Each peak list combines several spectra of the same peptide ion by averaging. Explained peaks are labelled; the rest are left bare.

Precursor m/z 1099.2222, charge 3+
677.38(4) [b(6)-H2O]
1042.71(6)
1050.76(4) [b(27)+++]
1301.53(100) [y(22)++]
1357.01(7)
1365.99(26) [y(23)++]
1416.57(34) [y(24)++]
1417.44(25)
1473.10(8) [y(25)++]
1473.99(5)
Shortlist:
- STYLTEPILTEEHFNLTHKPVYDFSSVK (tentative, 60%)
- another sequence or form (tentative, 40%)

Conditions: Sample origin: Plasmodium falciparum. The data were collected using CID fragmentation. Fragment m/z values are accurate only to about 0.5.